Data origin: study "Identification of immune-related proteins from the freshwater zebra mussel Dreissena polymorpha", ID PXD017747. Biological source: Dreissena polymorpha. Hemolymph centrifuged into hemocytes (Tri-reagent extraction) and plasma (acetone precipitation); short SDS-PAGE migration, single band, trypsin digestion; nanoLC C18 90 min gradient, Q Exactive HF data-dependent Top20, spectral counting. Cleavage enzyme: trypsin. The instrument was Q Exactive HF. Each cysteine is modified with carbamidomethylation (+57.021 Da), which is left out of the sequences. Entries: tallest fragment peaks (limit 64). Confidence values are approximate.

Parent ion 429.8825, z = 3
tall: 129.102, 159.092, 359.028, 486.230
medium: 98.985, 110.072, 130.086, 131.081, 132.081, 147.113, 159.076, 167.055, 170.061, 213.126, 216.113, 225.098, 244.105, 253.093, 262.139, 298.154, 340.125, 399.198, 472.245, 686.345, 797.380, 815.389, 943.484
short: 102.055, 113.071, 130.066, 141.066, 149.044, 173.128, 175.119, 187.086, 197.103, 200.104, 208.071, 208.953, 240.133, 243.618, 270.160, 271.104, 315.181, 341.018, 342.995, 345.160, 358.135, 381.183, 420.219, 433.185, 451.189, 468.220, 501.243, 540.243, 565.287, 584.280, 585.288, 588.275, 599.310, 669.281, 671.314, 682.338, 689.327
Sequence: TGWKESISHDK
Reliability: 0.99
Other contenders: -
Formula: C56H86N16O19
Intensity explained: 65%
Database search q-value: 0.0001
Stretches of unproven order: T1-G2
Matched peaks:
129.102  y1-H2O
159.092  immonium W
486.230  y4
225.098  internal-SH
262.139  y2
110.072  immonium H
815.389  y7
399.198  y3
131.081  a2
159.076  b2
340.125  internal-SHD
686.345  y6
797.380  y7-H2O
147.113  y1
253.093  internal-HD
130.086  y1-NH3
943.484  y8
472.245  y8++
243.618  y4++
689.327  b6
197.103  internal-SH-CO
671.314  b6-H2O
599.310  y5
501.243  internal-GWKE
102.055  immonium E
315.181  internal-WK
468.220  y4-H2O
585.288  y10-NH3++
565.287  y9++
141.066  b2-H2O
584.280  b5-H2O
200.104  y3++